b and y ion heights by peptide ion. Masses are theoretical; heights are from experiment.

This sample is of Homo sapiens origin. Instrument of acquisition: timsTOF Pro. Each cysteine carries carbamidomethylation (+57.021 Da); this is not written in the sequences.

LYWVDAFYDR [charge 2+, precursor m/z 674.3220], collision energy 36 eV
453.209 452 (y3) | 463.234 695 (b3) | 562.302 513 (b4) |
600.278 999 (y4) | 671.315 574 (y5) | 786.342 439 (y6) |
885.410 574 (y7) | 1071.489 466 (y8) | 1234.553 196 (y9)

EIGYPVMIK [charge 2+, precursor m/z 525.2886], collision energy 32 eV
260.197 542 (y2) | 391.237 258 (y3) | 490.306 235 (y4) |
587.359 995 (y5) | 750.422 628 (y6) | 807.443 999 (y7) |
920.527 244 (y8)

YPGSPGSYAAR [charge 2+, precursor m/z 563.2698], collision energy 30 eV
261.123 587 (b2) | 318.145 496 (b3) | 405.177 648 (b4) |
567.289 793 (y5) | 624.310 625 (y6) | 721.363 999 (y7) |
808.395 755 (y8) | 865.416 374 (y9) | 962.469 793 (y10)

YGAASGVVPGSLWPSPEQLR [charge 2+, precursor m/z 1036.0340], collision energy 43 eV
292.129 754 (b3) | 606.288 710 (b7) | 642.357 622 (y5) |
705.357 841 (b8) | 729.389 999 (y6) | 826.442 692 (y7) |
859.431 535 (b10) | 1012.521 464 (y8) | 1059.547 88 (b12) |
1366.711 438 (y12) | 1465.780 605 (y13) | 1621.870 464 (y15)

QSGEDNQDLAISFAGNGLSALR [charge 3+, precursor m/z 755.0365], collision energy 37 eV
288.203 86 (y2) | 359.240 236 (y3) | 402.162 107 (b4) |
429.743 160 (y9^2) | 446.272 205 (y4) | 503.277 146 (y10^2) |
517.189 123 (b5) | 546.793 100 (y11^2) | 559.356 171 (y5) |
603.336 84 (y12^2) | 616.378 290 (y6) | 631.232 128 (b6) |
730.421 264 (y7) | 759.290 71 (b7) | 787.442 999 (y8) |
858.479 623 (y9) | 874.317 503 (b8) | 987.401 182 (b9) |
1005.548 262 (y10) | 1024.506 51 (y20^2) | 1058.438 151 (b10) |
1092.580 321 (y11) | 1171.523 79 (b11) | 1205.664 74 (y12) |
1258.555 26 (b12) | 1276.701 37 (y13) | 1405.623 86 (b13)

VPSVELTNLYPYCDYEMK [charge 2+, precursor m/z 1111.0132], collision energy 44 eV
383.229 999 (b4) | 512.271 647 (b5) | 570.259 219 (y4) |
685.286 761 (y5) | 840.446 571 (b8) | 845.317 761 (y6) |
953.530 780 (b9) | 1105.433 571 (y8) | 1116.594 514 (b10) |
1268.496 361 (y9)

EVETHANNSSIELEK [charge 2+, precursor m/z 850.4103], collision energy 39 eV
276.155 834 (y2) | 518.282 812 (y4) | 667.305 680 (b6) |
781.348 263 (b7) | 895.390 549 (b8) | 1069.454 999 (b10) |
1311.581 604 (b12)

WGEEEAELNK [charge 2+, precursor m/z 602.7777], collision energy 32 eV
261.156 839 (y2) | 374.240 945 (y3) | 503.282 999 (y4) |
574.320 803 (y5) | 703.362 223 (y6) | 831.316 357 (b7) |
832.405 446 (y7) | 961.447 419 (y8) | 1018.469 955 (y9)

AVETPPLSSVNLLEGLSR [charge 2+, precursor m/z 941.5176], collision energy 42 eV
300.155 999 (b3) | 375.235 684 (y3) | 401.203 333 (b4) |
432.257 678 (y4) | 498.256 599 (b5) | 561.299 708 (y5) |
674.383 54 (y6) | 708.393 164 (b7) | 787.467 484 (y7) |
795.425 575 (b8) | 882.457 569 (b9) | 901.510 272 (y8) |
1000.579 836 (y9) | 1087.611 424 (y10) | 1095.568 194 (b11) |
1174.643 339 (y11) | 1287.727 218 (y12) | 1481.832 345 (y14) |
1582.880 315 (y15)

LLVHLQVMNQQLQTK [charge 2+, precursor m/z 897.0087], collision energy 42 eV
463.303 943 (b4) | 576.387 999 (b5) | 704.445 879 (b6) |
803.514 743 (b7) | 859.463 240 (y7) | 934.554 471 (b8) |
990.504 647 (y8) | 1089.572 352 (y9) | 1176.656 224 (b10) |
1217.631 655 (y10) | 1304.714 512 (b11) | 1330.715 519 (y11) |
1417.798 296 (b12)